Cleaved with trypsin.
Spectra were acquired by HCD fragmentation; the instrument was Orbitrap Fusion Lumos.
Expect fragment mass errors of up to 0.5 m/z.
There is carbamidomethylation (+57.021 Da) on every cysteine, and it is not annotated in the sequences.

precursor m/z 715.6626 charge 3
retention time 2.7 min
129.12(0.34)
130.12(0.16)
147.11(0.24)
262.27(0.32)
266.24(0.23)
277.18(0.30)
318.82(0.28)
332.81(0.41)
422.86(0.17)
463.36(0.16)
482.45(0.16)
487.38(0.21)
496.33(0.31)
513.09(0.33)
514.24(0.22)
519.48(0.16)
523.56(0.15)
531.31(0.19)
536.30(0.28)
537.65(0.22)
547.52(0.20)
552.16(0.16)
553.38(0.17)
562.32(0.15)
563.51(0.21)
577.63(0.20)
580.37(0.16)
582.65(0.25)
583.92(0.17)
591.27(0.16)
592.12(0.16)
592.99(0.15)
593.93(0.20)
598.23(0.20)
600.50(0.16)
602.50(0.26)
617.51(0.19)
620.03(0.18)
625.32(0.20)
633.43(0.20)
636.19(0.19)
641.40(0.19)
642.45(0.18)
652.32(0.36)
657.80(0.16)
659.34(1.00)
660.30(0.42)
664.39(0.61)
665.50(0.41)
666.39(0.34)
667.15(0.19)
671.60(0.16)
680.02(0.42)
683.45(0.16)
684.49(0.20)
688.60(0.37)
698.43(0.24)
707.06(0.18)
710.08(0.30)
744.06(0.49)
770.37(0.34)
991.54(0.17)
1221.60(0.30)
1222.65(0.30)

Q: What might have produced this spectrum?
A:
* RHNQQPTETEHQPGNEDK (99%)

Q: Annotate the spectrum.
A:
- y1, 147.11
- y2, 262.27
- y5, 562.32
- y6, 659.34
- b4, 536.30
- b5, 664.39
- b5++, 332.81
- b8, 991.54
- b10, 1221.60
- b11++, 680.02
- b12++, 744.06
- y7-NH3, 770.37
- y11-H2O++, 633.43
- b2-NH3, 277.18
- b10-H2O++, 602.50
- a2, 266.24
- a1 or y1-H2O, 129.12
- b8++ or b12+++, 496.33
- y6 isotope, 660.30

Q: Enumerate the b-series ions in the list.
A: b4, b5, b8, b10, b11 and b12.

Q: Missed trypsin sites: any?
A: Cleavage was missed after R1, for a total of 1.